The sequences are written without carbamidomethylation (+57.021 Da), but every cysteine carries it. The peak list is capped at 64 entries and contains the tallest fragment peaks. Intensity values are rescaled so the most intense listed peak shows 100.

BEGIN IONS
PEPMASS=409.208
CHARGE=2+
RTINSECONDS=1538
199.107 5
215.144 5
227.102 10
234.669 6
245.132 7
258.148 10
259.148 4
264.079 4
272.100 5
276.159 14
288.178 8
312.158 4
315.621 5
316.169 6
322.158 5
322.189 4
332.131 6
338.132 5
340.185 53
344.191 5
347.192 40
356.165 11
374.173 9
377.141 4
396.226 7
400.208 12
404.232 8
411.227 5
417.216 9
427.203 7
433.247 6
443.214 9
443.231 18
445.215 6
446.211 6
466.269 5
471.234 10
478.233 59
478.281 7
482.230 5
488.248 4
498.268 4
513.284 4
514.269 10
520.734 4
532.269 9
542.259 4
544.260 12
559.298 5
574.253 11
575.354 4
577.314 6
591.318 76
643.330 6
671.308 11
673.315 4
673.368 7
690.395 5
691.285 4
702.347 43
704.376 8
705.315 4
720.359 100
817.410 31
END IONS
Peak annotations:
  199.107 a2
  227.102 b2
  245.132 internal LM
  258.148 y2-H2O
  276.159 y2
  316.169 internal LMA
  340.185 b3
  347.192 y3
  356.165 internal ELM-H2O
  374.173 internal ELM
  400.208 precursor-H2O++
  443.231 a4
  445.215 internal ELMA
  471.234 b4
  478.233 y4
  514.269 a5
  542.259 b5
  591.318 y5
  671.308 b6
  702.347 y6-H2O
  720.359 y6
  817.410 precursor
Hits:
1. PELMAEK (prob. 99%)
Theoretical neutral mass: 816.4051 Da
Backbone bonds with an ion: 6 of 6
Measured neutral mass: 816.401 Da

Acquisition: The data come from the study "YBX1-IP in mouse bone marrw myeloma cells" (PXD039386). The sample material stems from Mus musculus. Proteins interacting with YBX1 were immunoprecipitated from total lysate of mouse bone marrow myeloma cells using a YBX1 antibody and identified by mass spectrometry. Enzyme used for proteolysis: trypsin. Data were collected with CID fragmentation on Q Exactive HF.